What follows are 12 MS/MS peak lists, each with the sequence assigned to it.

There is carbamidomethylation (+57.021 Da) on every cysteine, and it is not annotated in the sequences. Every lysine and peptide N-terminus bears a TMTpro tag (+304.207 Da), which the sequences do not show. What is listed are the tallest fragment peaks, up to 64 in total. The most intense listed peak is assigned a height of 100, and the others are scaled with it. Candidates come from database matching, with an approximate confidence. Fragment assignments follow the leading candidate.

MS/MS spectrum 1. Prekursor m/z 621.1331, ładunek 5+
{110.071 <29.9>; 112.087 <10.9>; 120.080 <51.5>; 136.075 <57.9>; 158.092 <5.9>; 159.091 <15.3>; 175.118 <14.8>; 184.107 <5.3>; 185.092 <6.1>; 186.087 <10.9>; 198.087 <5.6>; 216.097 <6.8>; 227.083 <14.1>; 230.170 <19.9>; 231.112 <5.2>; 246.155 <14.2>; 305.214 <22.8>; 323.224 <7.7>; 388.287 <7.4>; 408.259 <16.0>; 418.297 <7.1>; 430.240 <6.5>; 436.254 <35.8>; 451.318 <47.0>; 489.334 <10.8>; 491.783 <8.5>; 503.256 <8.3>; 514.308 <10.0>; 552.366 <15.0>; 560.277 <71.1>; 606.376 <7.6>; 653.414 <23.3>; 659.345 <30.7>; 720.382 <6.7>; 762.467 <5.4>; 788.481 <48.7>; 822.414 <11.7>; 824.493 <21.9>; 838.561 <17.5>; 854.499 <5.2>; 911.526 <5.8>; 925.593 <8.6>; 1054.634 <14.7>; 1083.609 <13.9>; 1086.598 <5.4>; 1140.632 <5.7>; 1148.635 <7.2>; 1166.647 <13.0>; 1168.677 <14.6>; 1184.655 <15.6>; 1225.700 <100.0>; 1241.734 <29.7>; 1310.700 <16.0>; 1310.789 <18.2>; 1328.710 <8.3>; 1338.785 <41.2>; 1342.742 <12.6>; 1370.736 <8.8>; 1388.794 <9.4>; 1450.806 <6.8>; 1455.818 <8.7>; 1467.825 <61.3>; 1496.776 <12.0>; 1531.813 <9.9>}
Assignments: 451.318 is y1, 552.366 is y2, 653.414 is y3, 838.561 is b2, 925.593 is b3, 1054.634 is b4, 1168.677 is b5, 1225.700 is b6, 1338.785 is b7, 1467.825 is b8, 1450.806 is b8-NH3, 1310.789 is a7, 198.087 is internal GSA-H2O, 216.097 is internal GSA, 120.080 is F immonium, 305.214 is tag ion
Sequence: TKSENGLEFTSSGSANTETTK
Posterior probability: 99%
Elemental formula: C113[13C]21H220N28[15N]6O48
Source protein: Non-selective voltage-gated ion channel VDAC1 (Vdac1, Q9Z2L0)
Observed mass: 3100.629 Da
Order taken from the database: T1-K2, F9-E18

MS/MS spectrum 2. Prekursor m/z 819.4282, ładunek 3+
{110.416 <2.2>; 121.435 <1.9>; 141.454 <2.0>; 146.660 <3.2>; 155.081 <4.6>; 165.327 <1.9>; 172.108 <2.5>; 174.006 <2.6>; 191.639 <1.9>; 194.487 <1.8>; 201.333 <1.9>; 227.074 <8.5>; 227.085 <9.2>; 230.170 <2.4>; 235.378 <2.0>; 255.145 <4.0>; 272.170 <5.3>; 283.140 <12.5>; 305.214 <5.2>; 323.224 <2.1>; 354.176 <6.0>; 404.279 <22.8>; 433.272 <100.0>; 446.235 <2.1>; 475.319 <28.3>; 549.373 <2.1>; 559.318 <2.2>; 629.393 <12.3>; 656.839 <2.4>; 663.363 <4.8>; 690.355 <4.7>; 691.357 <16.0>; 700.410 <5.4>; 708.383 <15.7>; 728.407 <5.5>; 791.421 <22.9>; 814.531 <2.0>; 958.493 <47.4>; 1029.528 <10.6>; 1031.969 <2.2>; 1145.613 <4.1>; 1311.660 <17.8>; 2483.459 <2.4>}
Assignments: 272.170 is y2, 446.235 is y4, 559.318 is y5, 958.493 is y10, 1029.528 is y11, 1311.660 is y14, 404.279 is b1, 475.319 is b2, 629.393 is b4, 1145.613 is b10, 255.145 is y2-NH3, 283.140 is internal PGQ, 354.176 is internal PGQA, 305.214 is tag ion
Sequence: VAPGPSSGSTPGQAPGSSALSSPR
Posterior probability: 90%
Elemental formula: C97[13C]7H171N29[15N]2O37
Observed mass: 2455.263 Da
Order taken from the database: P3-G4, P5-T10, P11-Q13, P15-A19, P23-R24

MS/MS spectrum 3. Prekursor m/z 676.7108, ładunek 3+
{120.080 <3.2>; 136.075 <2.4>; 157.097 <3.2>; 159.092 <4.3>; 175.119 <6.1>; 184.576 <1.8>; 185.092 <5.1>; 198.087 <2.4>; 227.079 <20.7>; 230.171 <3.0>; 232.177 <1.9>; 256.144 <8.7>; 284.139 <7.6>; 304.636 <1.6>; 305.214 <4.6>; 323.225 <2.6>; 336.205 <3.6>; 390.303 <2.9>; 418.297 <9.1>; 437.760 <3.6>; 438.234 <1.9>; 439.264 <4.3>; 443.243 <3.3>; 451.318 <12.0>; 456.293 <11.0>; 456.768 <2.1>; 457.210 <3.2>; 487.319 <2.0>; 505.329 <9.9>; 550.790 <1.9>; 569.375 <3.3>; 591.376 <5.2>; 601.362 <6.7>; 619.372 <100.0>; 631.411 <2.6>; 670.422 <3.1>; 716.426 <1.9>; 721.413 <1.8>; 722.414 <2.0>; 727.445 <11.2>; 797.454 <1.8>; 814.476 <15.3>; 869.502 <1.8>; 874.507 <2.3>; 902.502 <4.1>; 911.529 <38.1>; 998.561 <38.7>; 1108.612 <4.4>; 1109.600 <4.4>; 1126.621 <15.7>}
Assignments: 175.119 is y1, 456.293 is y4, 569.375 is y5, 670.422 is y6, 727.445 is y7, 814.476 is y8, 911.529 is y9, 998.561 is y10, 1126.621 is y11, 418.297 is b1, 505.329 is b2, 619.372 is b3, 716.426 is b4, 902.502 is b5, 439.264 is y4-NH3, 797.454 is y8-NH3, 1108.612 is y11-H2O, 1109.600 is y11-NH3, 487.319 is b2-H2O, 601.362 is b3-H2O, 390.303 is a1, 591.376 is a3, 874.507 is a5, 157.097 is internal SP-CO, 185.092 is internal SP, 256.144 is internal PW-CO, 284.139 is internal PW, 159.092 is W immonium, 305.214 is tag ion
Sequence: ISNPWQSPSGTLPALR
Posterior probability: 99%
Elemental formula: C85[13C]7H147N23[15N]2O26
Observed mass: 2027.111 Da
Order taken from the database: P13-L15

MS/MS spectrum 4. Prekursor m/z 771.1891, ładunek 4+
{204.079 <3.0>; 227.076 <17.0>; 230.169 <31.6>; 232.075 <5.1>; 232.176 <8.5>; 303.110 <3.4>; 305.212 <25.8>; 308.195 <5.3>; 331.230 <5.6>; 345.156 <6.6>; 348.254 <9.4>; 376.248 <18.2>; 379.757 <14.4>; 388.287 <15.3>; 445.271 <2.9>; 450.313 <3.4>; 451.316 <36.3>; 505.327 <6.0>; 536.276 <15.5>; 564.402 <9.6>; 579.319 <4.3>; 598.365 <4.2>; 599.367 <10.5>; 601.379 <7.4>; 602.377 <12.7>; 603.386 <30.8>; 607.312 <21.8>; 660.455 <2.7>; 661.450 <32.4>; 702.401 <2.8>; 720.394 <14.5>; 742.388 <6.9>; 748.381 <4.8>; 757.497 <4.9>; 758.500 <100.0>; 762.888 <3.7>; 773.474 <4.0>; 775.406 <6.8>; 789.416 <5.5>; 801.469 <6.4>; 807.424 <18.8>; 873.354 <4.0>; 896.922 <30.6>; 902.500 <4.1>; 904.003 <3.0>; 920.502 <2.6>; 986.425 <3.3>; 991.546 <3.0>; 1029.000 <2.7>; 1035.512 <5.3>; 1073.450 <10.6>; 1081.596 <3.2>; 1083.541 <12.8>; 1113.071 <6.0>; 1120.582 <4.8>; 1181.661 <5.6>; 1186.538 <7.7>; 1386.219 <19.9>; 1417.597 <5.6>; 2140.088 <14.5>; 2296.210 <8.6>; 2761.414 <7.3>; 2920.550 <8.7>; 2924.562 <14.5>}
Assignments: 451.316 is y1, 564.402 is y2, 661.450 is y3, 331.230 is y3^2+, 758.500 is y4, 379.757 is y4^2+, 1081.596 is y14^2+, 1181.661 is y16^2+, 376.248 is b1, 536.276 is b2, 607.312 is b3, 720.394 is b4, 807.424 is b5, 920.502 is b6, 991.546 is b7, 1120.582 is b8, 896.922 is b14^2+, 1113.071 is b15^2+, 742.388 is b15^3+, 775.406 is b16^3+, 789.416 is b5-H2O, 902.500 is b6-H2O, 348.254 is a1, 579.319 is a3, 204.079 is internal CA-CO, 232.075 is internal CA, 308.195 is internal PPI, 345.156 is internal CAL, 702.401 is internal PGDK, 801.469 is internal PGDKV, 305.212 is tag ion
Sequence: ACALSIAESCRPGDKVPPIK
Posterior probability: 99%
Elemental formula: C116[13C]21H232N30[15N]6O38S2
Source protein: Succinate dehydrogenase [ubiquinone] flavoprotein subunit, mitochondrial (Sdha, Q920L2)
Observed mass: 3080.727 Da
Order taken from the database: S9-D14

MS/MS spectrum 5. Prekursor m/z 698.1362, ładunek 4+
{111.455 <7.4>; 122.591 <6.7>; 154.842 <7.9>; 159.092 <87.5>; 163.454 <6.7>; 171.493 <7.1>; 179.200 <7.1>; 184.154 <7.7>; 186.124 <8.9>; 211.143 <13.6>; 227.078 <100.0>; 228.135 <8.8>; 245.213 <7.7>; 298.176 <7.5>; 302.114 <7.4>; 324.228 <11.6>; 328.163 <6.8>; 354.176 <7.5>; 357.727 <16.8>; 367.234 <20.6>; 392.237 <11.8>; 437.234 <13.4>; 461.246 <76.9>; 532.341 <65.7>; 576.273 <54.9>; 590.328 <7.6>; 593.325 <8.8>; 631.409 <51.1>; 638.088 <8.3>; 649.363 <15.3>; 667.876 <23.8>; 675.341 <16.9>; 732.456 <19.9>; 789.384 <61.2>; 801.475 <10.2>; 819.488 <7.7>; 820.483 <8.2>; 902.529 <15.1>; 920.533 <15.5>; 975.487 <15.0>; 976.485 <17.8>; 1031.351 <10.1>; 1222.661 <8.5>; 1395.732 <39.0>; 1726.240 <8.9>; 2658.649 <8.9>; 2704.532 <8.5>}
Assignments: 461.246 is y4, 576.273 is y5, 675.341 is y6, 789.384 is y7, 975.487 is y9, 532.341 is b2, 631.409 is b3, 732.456 is b4, 819.488 is b5, 920.533 is b6, 801.475 is b5-H2O, 902.529 is b6-H2O, 211.143 is internal PL, 228.135 is internal NL, 298.176 is internal SPL, 324.228 is internal PLL, 159.092 is W immonium, 976.485 is y9 isotope
Sequence: LNVTSTWNLASPLLSVNVDGTQR
Posterior probability: 90%
Elemental formula: C116[13C]7H202N32[15N]2O39
Source protein: Propionyl-CoA carboxylase alpha chain, mitochondrial (Pcca, P14882)
Observed mass: 2788.516 Da
Order taken from the database: L1-N2, W7-L14, S15-V16, G20-R23

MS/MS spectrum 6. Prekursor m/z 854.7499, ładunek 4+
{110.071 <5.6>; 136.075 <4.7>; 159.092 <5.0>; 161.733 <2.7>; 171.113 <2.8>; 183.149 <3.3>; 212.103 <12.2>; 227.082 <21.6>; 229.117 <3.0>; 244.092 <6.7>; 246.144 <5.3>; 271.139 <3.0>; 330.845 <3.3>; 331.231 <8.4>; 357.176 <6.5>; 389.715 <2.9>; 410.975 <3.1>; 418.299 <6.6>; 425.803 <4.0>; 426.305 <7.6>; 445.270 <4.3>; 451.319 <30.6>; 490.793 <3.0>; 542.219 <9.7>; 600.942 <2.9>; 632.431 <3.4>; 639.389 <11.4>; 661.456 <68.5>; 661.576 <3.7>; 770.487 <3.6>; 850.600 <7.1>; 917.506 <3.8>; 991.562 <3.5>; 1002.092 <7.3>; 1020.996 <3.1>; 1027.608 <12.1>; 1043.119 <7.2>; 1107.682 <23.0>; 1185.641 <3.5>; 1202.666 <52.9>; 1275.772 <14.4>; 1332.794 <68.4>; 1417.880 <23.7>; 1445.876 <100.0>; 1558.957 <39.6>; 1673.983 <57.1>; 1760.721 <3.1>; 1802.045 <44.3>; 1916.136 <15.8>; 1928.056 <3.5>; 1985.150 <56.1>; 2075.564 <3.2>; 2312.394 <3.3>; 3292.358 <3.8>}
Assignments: 451.319 is y1, 661.456 is y3, 331.231 is y3^2+, 1202.666 is y8, 418.299 is b1, 850.600 is b2, 425.803 is b2^2+, 1107.682 is b4, 1275.772 is b6, 1332.794 is b7, 1445.876 is b8, 1558.957 is b9, 1673.983 is b10, 1802.045 is b11, 1185.641 is y8-NH3, 1985.150 is b13-NH3, 1417.880 is a8, 171.113 is internal GI, 212.103 is internal PN, 229.117 is internal ID, 244.092 is internal DQ, 357.176 is internal IDQ, 542.219 is internal PNSNE
Sequence: LKPCPAGIIDQLSVIPNSNEPLK
Posterior probability: 99%
Elemental formula: C135[13C]21H262N32[15N]6O43S
Source protein: WD repeat-containing protein 7 (Wdr7, Q9ERH3)
Observed mass: 3414.970 Da
Order taken from the database: P3-C4, P5-A6, L12-I15, P16-E20, P21-L22

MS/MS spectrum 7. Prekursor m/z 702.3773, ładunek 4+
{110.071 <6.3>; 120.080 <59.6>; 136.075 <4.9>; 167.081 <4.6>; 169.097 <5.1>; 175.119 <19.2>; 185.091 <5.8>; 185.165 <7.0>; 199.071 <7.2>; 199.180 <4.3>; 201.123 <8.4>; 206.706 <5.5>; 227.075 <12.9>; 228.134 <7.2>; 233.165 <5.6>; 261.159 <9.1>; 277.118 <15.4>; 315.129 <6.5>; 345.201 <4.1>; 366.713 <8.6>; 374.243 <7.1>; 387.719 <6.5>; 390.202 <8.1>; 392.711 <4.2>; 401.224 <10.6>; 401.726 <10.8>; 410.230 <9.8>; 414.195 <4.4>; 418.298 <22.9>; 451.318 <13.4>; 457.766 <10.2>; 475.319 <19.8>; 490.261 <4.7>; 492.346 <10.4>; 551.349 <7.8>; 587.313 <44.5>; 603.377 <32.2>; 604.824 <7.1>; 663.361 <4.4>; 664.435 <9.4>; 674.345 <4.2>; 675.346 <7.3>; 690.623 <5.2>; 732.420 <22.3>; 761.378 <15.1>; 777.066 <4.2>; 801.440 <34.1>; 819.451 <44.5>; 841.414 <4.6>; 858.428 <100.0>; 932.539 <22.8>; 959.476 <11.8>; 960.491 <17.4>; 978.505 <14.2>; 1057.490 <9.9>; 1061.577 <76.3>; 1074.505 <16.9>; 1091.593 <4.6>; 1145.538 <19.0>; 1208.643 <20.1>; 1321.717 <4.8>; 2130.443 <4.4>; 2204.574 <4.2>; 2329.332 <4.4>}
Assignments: 175.119 is y1, 490.261 is y4, 587.313 is y5, 674.345 is y6, 761.378 is y7, 858.428 is y8, 959.476 is y9, 1074.505 is y10, 1145.538 is y11, 418.298 is b1, 475.319 is b2, 603.377 is b3, 732.420 is b4, 819.451 is b5, 932.539 is b6, 1061.577 is b7, 1208.643 is b8, 1321.717 is b9, 801.440 is b5-H2O, 167.081 is internal PS-H2O, 185.091 is internal PS, 201.123 is internal SL, 228.134 is internal VQ, 233.165 is internal FI-CO, 261.159 is internal FI, 277.118 is internal EF, 315.129 is internal GQE, 374.243 is internal FIL, 390.202 is internal LEF, 414.195 is internal VQAD, 120.080 is F immonium
Sequence: IGQESLEFILVQADTPSSPSIDR
Posterior probability: 99%
Elemental formula: C117[13C]7H201N29[15N]2O42
Source protein: Neural cell adhesion molecule 1 (Ncam1, P13596)
Observed mass: 2805.480 Da
Order taken from the database: L10-Q12, S20-D22

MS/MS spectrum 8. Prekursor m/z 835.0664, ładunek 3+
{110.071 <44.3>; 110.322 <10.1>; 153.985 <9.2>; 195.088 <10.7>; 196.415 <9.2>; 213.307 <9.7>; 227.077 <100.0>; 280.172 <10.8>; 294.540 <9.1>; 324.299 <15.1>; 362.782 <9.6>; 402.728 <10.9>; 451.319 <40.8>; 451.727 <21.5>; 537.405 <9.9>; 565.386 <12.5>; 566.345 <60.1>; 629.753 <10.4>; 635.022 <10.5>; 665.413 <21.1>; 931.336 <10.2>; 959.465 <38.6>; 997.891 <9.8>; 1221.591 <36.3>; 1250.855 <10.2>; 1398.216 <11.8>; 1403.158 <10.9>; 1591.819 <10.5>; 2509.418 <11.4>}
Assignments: 451.319 is y1, 566.345 is y2, 665.413 is y3, 451.727 is b5^2+, 959.465 is b6, 110.071 is H immonium
Sequence: ATQCHGSTGQCWCVDK
Posterior probability: 90%
Elemental formula: C91[13C]14H165N27[15N]4O33S3
Source protein: Testican-1 (Spock1, A0A8I6A6U2)
Observed mass: 2502.177 Da
Order taken from the database: A1-H5, S7-C13

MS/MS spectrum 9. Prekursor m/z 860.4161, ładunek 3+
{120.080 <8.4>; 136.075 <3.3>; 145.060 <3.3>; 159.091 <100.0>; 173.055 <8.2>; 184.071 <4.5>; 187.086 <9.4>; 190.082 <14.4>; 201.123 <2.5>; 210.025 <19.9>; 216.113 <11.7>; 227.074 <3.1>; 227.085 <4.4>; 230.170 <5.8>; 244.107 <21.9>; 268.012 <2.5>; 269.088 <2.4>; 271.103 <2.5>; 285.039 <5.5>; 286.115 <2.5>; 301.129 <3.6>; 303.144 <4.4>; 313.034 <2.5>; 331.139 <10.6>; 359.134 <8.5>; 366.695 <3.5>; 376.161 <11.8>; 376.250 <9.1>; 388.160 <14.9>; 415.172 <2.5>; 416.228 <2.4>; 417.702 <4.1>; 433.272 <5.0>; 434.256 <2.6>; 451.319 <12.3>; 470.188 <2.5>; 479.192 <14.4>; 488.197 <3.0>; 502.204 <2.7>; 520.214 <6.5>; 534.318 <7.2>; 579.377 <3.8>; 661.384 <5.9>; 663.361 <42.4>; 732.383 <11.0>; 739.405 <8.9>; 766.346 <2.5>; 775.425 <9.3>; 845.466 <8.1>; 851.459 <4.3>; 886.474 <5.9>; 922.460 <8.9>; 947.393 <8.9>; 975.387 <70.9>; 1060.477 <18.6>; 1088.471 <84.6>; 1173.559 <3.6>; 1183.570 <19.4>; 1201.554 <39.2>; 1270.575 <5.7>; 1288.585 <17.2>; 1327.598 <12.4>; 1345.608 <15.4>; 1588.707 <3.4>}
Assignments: 451.319 is y1, 579.377 is y2, 739.405 is y3, 886.474 is y4, 434.256 is b1, 661.384 is b4, 775.425 is b5, 922.460 is b6, 1183.570 is b8, 120.080 is F immonium, 136.075 is Y immonium
Sequence: EGGLNM[+15.9949]NFMESYFCQK
Posterior probability: 90%
Elemental formula: C100[13C]14H173N23[15N]4O34S3
Source protein: Desmoglein-1 (DSG1, Q02413)
Observed mass: 2578.226 Da
Order taken from the database: G2-L4, N7-F8, M9-Y12

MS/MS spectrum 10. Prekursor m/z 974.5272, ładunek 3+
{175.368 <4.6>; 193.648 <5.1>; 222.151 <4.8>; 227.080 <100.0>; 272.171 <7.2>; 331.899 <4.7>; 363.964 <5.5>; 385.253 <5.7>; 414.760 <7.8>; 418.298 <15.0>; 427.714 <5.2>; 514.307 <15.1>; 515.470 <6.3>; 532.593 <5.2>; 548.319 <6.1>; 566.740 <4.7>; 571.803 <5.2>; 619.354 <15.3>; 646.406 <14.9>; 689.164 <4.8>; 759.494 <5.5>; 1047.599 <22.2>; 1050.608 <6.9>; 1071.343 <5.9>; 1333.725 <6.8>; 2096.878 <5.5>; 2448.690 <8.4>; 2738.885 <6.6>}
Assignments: 272.171 is y2, 385.253 is y3, 548.319 is y4, 619.354 is y5, 1333.725 is y11, 418.298 is b1, 646.406 is b3, 759.494 is b4, 1047.599 is b7
Sequence: LLDLSSNPSIDESQLCLIAYLPR
Posterior probability: 90%
Elemental formula: C123[13C]7H214N30[15N]2O41S
Observed mass: 2920.560 Da
Order taken from the database: L2-D3, S5-N7, P8-E12, S13-I18, P22-R23

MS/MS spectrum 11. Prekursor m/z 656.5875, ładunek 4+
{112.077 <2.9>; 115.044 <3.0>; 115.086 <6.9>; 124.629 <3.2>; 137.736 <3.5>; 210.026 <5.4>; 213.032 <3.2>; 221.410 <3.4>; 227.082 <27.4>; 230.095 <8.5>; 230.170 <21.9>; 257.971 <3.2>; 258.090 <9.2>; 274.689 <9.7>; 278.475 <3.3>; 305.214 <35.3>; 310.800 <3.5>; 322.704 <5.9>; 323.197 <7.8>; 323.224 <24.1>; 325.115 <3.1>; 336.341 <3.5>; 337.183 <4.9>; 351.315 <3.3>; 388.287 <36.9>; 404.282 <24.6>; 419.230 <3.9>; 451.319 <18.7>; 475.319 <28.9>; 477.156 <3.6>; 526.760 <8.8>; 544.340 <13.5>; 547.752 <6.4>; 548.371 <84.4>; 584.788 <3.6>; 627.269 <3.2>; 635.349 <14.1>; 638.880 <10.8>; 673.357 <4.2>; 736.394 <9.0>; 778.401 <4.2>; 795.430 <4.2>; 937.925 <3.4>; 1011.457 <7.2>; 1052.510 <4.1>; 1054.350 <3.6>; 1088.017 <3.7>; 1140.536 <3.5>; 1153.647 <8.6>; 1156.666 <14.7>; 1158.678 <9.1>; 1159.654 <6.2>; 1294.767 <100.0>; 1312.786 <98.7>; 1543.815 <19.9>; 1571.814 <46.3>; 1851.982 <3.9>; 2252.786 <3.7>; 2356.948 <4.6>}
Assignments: 451.319 is y1, 548.371 is y2, 274.689 is y2^2+, 795.430 is y4, 1052.510 is y6, 526.760 is y6^2+, 404.282 is b1, 475.319 is b2, 635.349 is b3, 736.394 is b4, 1011.457 is b6, 1571.814 is b8, 778.401 is y4-NH3, 1543.815 is a8, 305.214 is tag ion
Sequence: VACTCDQKPCSCPK
Posterior probability: 99%
Elemental formula: C90[13C]21H186N24[15N]6O33S4
Source protein: Glutamate decarboxylase 2 (Gad2, Q05683)
Observed mass: 2622.321 Da
Order taken from the database: C5-D6, Q7-K8, P9-C10, S11-C12

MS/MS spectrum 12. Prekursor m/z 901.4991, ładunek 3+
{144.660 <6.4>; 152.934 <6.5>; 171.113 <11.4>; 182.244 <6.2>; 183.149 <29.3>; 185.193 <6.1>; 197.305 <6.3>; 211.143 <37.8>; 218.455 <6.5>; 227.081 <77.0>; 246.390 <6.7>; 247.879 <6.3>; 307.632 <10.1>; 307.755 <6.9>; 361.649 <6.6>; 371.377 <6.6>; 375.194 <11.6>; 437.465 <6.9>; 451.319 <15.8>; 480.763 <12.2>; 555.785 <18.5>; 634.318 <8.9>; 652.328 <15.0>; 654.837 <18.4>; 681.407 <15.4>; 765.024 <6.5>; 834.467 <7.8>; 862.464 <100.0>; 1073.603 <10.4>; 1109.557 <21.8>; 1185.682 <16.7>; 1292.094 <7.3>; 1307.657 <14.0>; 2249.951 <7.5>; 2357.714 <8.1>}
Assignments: 451.319 is y1, 681.407 is y3, 1109.557 is y7, 1307.657 is y9, 652.328 is b3, 862.464 is b5, 1185.682 is b8, 634.318 is b3-H2O, 834.467 is a5
Sequence: MESPIPILPLPTPDSETEK
Posterior probability: 90%
Elemental formula: C109[13C]14H202N22[15N]4O38S
Observed mass: 2701.475 Da
Order taken from the database: M1-S3, P4-I5, P6-L8, P9-L10, P11-T12, P13-E16, T17-E18

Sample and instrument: The sample material stems from Rattus norvegicus. Digestion was done with trypsin. Measured on Orbitrap Exploris 480. These are deconvoluted peaks, so an ion of higher charge, the precursor included, can appear at its 1+ m/z.